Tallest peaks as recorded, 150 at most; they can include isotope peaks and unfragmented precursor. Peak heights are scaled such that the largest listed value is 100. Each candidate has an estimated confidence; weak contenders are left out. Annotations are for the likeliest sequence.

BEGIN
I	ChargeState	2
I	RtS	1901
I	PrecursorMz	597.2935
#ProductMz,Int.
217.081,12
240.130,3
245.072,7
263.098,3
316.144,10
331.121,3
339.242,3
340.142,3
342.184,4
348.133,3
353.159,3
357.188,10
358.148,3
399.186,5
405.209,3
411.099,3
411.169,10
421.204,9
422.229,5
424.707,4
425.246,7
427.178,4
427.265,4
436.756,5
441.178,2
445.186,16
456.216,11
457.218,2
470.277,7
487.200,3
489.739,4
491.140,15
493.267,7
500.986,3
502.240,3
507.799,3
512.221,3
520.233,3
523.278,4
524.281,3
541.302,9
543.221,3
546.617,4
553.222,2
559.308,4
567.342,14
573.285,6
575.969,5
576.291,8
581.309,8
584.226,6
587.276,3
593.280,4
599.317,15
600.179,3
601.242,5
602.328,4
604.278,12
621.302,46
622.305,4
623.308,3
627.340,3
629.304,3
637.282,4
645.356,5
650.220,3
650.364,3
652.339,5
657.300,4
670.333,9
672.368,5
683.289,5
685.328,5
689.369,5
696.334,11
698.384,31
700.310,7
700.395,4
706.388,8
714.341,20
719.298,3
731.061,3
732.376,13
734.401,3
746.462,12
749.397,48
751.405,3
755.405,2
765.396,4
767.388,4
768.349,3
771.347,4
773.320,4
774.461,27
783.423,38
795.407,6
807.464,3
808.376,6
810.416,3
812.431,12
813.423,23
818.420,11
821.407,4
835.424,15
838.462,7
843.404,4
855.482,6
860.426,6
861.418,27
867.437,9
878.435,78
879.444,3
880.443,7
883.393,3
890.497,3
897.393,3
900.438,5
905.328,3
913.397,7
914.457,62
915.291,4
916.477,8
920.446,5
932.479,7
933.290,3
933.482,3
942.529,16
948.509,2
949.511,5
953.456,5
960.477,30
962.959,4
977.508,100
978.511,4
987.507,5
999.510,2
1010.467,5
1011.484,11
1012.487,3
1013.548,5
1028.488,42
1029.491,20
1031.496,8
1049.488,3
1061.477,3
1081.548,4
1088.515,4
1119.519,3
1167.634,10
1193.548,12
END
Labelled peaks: 411.169 = y3; 621.302 = y5; 749.397 = y6; 878.435 = y7; 977.508 = y8; 217.081 = b2; 316.144 = b3; 445.186 = b4; 573.285 = b5; 670.333 = b6; 783.423 = b7; 914.457 = b8; 1028.488 = b9; 263.098 = y2-NH3; 604.278 = y5-NH3; 732.376 = y6-NH3; 860.426 = y7-H2O; 861.418 = y7-NH3; 960.477 = y8-NH3; 427.178 = b4-H2O; 765.396 = b7-H2O; 1011.484 = b9-NH3; 339.242 = int KPL; 342.184 = int PLM; 470.277 = int KPLM; 622.305 = y5 isotope; 623.308 = y5 2nd isotope; 879.444 = y7 isotope; 978.511 = y8 isotope; 1012.487 = b9-NH3 isotope; 1029.491 = b9 isotope
Top candidate: SEVEKPLMNF (confidence 0.99)
Modifications: none | Chemical formula: C53H84N12O17S | Precursor mass error: -6.2 ppm | Share of listed intensity explained: 47% | Backbone bonds with an ion: 8 of 9 | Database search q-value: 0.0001 | From protein: Growth arrest-specific protein 7 (GAS7, O60861) | Location: 298-307
Probably mixed in: DEIENVAKQF (2+), giving 245.072 = b2; 487.200 = b4; 493.267 = y4; 601.242 = b5; 700.310 = b6; 706.388 = y6; 771.347 = b7; 835.424 = y7; 948.509 = y8

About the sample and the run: The sample was obtained from Homo sapiens. Sample details: material: pleural effusion cells; clinical group: epithelioid malignant pleural mesothelioma; extract: HLA class I peptides (W6/32 immunoprecipitation). Take into account that no protease digestion was applied to these peptides. Note that the instrument was Bruker Daltonics timsTOF series.